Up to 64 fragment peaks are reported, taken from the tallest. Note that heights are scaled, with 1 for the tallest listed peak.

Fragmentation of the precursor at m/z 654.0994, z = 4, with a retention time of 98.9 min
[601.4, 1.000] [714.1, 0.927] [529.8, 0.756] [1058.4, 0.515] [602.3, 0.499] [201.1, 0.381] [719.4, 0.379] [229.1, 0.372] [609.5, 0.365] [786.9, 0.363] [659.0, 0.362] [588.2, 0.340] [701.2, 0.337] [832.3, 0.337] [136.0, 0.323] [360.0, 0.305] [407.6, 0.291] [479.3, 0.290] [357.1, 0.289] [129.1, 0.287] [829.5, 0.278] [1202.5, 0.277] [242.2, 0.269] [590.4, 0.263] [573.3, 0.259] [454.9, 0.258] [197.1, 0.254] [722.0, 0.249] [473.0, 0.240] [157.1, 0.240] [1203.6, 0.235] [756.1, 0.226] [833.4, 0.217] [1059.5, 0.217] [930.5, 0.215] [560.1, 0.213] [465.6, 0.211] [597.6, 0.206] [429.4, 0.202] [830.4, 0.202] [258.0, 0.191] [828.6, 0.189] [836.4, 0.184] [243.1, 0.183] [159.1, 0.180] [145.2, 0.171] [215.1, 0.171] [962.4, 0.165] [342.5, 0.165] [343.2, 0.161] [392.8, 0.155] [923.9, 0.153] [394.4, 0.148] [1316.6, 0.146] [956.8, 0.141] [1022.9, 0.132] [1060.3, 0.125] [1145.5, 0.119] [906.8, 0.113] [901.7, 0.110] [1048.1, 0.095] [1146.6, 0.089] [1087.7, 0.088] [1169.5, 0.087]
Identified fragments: y6 719.4 | y6^2 360.0 | y7 832.3 | y9 1058.4 | y9^2 529.8 | y10 1145.5 | y10^2 573.3 | y11 1202.5 | y11^2 601.4 | y14^2 786.9 | y15^2 836.4 | y17^2 956.8 | b2 229.1 | b5 588.2 | b6 701.2 | b7 829.5 | a2 201.1 | Y immonium 136.0 | y7 iso1 833.4 | y9 iso1 1059.5 | y10 iso1 1146.6 | y11 iso1 1203.6
Best hit: IDPVYIQIVEQLGSPELTEGERK
Reliability: 99%
Alternatives: none
PTMs: none
Calculated monoisotopic mass: 2612.3697 Da
Precursor error: -0.5 ppm
Share of listed intensity explained: 44%
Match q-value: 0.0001
Observed mass: 2612.368 Da
Order taken from the database: I1-D2, P3-Y5, E10-L12, P15-E16, T18-K23

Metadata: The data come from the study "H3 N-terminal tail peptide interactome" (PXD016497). The sample analysed here came from Xenopus laevis. Sample details: material: egg extract; extract: biotinylated H3.3 N-terminal tail peptide pull-down, streptavidin beads. The peptides come from proteins digested with trypsin. Instrument: Orbitrap Fusion; fragmentation: HCD. The fragment scans are low resolution (about ±0.5 m/z).